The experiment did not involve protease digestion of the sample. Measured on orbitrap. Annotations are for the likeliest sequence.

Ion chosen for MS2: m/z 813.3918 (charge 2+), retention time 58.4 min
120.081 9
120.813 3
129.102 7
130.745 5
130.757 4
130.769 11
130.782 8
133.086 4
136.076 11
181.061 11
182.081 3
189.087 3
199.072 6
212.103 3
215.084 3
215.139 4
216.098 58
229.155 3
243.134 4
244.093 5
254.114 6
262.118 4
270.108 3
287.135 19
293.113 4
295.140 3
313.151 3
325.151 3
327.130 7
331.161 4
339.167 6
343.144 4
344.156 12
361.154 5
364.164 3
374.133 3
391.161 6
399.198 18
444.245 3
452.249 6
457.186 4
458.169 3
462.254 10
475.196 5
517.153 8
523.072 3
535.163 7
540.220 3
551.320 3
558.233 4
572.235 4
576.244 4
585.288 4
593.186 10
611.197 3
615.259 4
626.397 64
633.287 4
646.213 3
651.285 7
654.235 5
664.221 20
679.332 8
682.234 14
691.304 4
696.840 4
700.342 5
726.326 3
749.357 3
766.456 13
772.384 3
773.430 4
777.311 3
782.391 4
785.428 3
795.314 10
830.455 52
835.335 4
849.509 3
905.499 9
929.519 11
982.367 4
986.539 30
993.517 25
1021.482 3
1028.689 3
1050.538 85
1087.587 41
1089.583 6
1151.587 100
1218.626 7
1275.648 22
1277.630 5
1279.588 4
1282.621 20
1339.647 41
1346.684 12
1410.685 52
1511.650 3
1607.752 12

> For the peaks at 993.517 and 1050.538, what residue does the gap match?
Observed difference: 57.021. Matching residue: glycine (G). Residue mass: 57.021.

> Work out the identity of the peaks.
626.397 [y5] | 773.430 [y6 +M[Oxidation]] | 830.455 [y7 +G] | 993.517 [y8 +Y] | 1050.538 [y9 +G] | 1151.587 [y10 +T] | 1282.621 [y11 +M] | 1339.647 [y12 +G] | 1410.685 [y13 +A] | 216.098 [b2 +SQ] | 287.135 [b3 +A] | 344.156 [b4 +G] | 475.196 [b5 +M] | 576.244 [b6 +T] | 691.304 [b13^2] | 766.456 [y7-CH4SO] | 929.519 [y8-CH4SO] | 986.539 [y9-CH4SO] | 1087.587 [y10-CH4SO] | 1218.626 [y11-CH4SO] | 1275.648 [y12-CH4SO] | 1346.684 [y13-CH4SO] | 696.840 [y13-H2O^2] | 199.072 [b2-NH3] | 270.108 [b3-NH3] | 327.130 [b4-NH3] | 457.186 [b5-H2O] | 458.169 [b5-NH3] | 558.233 [b6-H2O] | 615.259 [b7-H2O] | 835.335 [b9-H2O] | 982.367 [b10-H2O] | 361.154 [internal AGMT] | 136.076 [imm. Y]

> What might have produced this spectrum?
SQAGMTGYGM[Oxidation]PRQIL
P(correct): 99%

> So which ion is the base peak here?
mz=1151.587; ion=y10; description=the last 10 residues (TGYGMPRQIL), charge 1+

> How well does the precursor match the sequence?
Calculation gives m/z 813.3924, hence an error of -0.7 ppm.

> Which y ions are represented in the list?
y5, y6, y7, y8, y9, y10, y11, y12 and y13.